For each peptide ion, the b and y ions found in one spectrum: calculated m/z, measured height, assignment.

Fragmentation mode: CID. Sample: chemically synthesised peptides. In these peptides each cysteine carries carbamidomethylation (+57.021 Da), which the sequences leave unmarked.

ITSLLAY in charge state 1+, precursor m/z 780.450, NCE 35
253.118 40 y2
302.171 30 b3
366.202 40 y3
415.255 160 b4
479.286 10 y4
528.339 270 b5
566.318 30 y5
599.376 999 b6
667.366 30 y6

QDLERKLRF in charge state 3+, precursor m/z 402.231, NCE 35
322.187 526 y2
360.237 999 y5²⁺
424.759 342 y6²⁺
435.271 158 y3
481.301 473 y7²⁺
486.219 26 b4
538.814 210 y8²⁺
563.366 79 y4

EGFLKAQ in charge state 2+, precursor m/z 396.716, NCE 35
147.076 75 y1
218.114 164 y2
288.163 15 b5²⁺
303.684 89 y5²⁺
334.140 15 b3
346.208 999 y3
459.293 89 y4
606.361 30 y5

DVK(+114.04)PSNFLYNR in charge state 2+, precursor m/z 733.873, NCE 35
289.162 20 y2
452.225 50 y3
457.241 539 b3
565.309 30 y4
626.825 430 y9²⁺
712.378 30 y5
826.421 20 y6
902.437 10 b7
913.453 20 y7
1010.505 999 y8
1015.521 20 b8
1178.584 10 b9

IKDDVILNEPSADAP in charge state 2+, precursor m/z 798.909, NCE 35
357.213 20 b3
472.240 30 b4
557.257 450 y6
569.311 20 b10²⁺
571.309 190 b5
612.827 40 b11²⁺
648.346 20 b12²⁺
684.393 500 b6
686.299 220 y7
705.859 140 b13²⁺
741.378 50 b14²⁺
742.367 20 y14²⁺
911.520 290 b8
913.426 390 y9
1026.510 180 y10
1040.562 480 b9
1125.579 10 y11
1137.615 40 b10
1224.647 30 b11
1355.633 20 y13
1410.711 999 b13

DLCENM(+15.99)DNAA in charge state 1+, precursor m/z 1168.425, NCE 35
537.197 20 y5
632.234 10 b5
651.240 60 y6
779.270 80 b6
780.283 60 y7
894.297 80 b7
940.314 140 y8
1008.340 130 b8
1053.398 10 y9
1079.377 999 b9

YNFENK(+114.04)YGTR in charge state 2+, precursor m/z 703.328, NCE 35
276.167 90 y2
278.114 350 b2
333.188 450 y3
425.182 120 b3
455.706 20 b6²⁺
491.241 60 y7²⁺
496.251 799 y4
537.238 50 b7²⁺
554.225 100 b4
564.775 999 y8²⁺
565.749 40 b8²⁺
616.273 50 b9²⁺
621.797 300 y9²⁺
668.267 250 b5
738.389 260 y5
852.432 649 y6
910.405 260 b6
981.475 460 y7
1073.469 260 b7
1128.543 639 y8
1130.490 70 b8
1231.538 80 b9
1242.586 20 y9

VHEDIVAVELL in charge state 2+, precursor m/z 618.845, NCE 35
245.186 100 y2
374.229 150 y3
382.701 20 b7²⁺
432.235 130 b8²⁺
473.297 60 y4
481.204 20 b4
496.756 649 b9²⁺
544.334 160 y5
553.298 999 b10²⁺
594.288 50 b5
643.403 30 y6
693.357 170 b6
764.394 160 b7
863.462 480 b8
992.505 549 b9
1105.589 60 b10